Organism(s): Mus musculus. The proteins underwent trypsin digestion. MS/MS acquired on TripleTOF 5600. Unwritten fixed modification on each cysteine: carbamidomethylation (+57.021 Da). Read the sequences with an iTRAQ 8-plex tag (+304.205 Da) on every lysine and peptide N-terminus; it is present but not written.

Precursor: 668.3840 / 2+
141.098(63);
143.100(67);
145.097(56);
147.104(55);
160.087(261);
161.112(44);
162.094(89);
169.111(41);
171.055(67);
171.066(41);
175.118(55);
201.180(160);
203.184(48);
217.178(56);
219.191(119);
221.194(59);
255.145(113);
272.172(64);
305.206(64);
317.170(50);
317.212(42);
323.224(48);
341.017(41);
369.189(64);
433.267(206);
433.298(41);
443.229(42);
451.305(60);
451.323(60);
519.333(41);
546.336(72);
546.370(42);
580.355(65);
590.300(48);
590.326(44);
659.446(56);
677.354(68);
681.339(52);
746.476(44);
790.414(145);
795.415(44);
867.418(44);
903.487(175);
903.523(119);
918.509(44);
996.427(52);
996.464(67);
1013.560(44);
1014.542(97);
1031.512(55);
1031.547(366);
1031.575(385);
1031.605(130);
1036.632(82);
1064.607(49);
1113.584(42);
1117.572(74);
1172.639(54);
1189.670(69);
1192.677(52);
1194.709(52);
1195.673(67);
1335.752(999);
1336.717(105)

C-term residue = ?
The residue is arginine (R).

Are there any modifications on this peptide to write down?
Modifications to report: none.

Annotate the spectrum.
1335.752	prec
433.267	b1
903.487	y8
790.414	y7
255.145	y2-NH3
369.189	y3-NH3
272.172	y2
659.446	b3
175.118	y1
1064.607	b7
590.300	y5
746.476	b4
443.229	y4

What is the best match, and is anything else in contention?
QLLSFGNPR (confident)

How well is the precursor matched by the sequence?
m/z (calc) = 668.3879; error = -5.9 ppm.

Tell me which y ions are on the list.
y1, y2, y4, y5, y7 and y8.